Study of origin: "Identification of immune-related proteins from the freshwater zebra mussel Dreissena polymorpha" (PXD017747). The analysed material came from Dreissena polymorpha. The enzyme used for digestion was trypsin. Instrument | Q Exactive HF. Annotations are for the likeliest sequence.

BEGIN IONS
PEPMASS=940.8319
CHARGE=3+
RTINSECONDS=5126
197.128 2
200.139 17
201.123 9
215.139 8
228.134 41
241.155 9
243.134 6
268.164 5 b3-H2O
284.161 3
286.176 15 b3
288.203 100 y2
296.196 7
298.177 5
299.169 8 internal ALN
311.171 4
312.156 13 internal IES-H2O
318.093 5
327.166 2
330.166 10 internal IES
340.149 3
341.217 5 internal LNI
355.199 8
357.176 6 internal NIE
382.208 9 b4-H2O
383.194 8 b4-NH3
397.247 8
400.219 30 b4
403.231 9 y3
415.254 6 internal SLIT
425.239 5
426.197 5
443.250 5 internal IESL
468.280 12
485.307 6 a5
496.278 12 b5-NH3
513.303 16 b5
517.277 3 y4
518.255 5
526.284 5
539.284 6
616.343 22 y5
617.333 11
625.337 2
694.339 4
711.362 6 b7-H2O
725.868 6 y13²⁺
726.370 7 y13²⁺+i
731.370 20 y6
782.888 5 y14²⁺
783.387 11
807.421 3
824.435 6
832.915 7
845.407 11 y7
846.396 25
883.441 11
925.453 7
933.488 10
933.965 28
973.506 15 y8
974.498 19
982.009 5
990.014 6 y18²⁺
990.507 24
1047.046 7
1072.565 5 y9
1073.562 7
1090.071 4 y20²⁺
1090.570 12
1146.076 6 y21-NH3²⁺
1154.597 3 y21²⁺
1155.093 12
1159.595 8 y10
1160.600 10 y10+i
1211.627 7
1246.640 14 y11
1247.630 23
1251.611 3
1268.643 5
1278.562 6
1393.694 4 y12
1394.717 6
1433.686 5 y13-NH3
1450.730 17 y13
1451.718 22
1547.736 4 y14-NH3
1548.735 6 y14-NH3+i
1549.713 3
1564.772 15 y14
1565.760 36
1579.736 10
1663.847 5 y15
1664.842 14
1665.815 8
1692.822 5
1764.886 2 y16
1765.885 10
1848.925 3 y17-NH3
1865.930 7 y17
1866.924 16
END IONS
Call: TALNIESLITTVNGFSSVKNDVNDIR, probability 0.98
Error: +2.6 ppm; Explained intensity: 46%; Bonds covered: 21 of 25; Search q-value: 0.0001; Protein match: Fibrinogen C-terminal domain-containing protein (DPMN_008971, A0A9D4RXT6); Protein positions: 103-128; Taxon: Dreissena polymorpha; Observed mass: 2819.474 Da